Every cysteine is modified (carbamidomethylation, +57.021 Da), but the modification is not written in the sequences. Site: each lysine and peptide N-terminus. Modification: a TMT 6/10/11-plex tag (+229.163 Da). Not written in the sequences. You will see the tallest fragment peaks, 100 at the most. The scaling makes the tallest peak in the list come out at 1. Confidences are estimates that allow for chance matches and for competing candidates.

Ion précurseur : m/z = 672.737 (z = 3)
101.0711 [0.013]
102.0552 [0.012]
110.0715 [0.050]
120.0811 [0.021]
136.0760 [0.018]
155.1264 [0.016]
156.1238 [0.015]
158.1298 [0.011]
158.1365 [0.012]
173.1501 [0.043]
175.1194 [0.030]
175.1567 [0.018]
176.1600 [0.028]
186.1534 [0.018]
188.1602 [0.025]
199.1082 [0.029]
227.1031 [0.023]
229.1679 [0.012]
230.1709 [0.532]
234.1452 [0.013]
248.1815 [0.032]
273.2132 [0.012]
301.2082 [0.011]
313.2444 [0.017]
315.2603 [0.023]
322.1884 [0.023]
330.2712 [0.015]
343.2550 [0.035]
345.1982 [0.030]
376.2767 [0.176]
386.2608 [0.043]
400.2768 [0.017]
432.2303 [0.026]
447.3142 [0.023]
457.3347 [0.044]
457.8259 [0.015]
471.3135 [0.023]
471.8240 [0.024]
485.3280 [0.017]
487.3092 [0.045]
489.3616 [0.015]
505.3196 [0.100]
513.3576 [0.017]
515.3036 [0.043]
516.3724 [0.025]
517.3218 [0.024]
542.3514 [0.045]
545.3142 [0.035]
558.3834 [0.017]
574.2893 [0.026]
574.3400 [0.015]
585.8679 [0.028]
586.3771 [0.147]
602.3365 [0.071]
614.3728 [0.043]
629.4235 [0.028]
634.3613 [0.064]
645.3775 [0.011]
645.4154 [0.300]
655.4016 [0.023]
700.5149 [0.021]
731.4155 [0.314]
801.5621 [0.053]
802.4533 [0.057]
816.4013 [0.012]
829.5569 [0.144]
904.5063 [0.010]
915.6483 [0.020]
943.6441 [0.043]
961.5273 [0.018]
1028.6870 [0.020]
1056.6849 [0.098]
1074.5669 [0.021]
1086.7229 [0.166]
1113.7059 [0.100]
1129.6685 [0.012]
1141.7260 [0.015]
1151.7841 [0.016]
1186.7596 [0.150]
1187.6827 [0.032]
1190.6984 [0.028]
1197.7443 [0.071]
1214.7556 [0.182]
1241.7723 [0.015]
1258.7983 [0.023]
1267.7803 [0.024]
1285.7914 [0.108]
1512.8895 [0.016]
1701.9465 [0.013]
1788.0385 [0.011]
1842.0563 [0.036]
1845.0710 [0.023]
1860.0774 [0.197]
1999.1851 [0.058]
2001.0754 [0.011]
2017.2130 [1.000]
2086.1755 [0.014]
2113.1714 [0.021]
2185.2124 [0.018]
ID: LKELNGTAPEEK - 99%
Elemental formula: C81[13C]12H157N18[15N]3O27
Calculated mass: 2015.1871 Da
Cleavages seen: 11 of 11
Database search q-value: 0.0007
Protein: Phospholipase A-2-activating protein (PLAA, Q9Y263)
Position in protein: 555-566
Observed mass: 2015.189 Da
Peak assignments:
102.0552  E immonium
230.1709  whole tag
315.2603  a1
343.2550  b1
376.2767  y1
471.8240  b4 2+
487.3092  y2-H2O
505.3196  y2
634.3613  y3
700.5149  b2
731.4155  y4
801.5621  a3
802.4533  y5
829.5569  b3
1028.6870  a5
1056.6849  b5
1074.5669  y8
1113.7059  b6
1186.7596  a7
1214.7556  b7
1267.7803  b8-H2O
1285.7914  b8

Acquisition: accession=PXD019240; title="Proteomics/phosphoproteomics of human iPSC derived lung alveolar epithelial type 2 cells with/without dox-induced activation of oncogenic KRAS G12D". Sample origin: Homo sapiens. Enzyme: trypsin. Acquisition instrument: Q Exactive HF-X. Processing: isotope clusters collapsed and converted to charge 1; other peaks left as measured.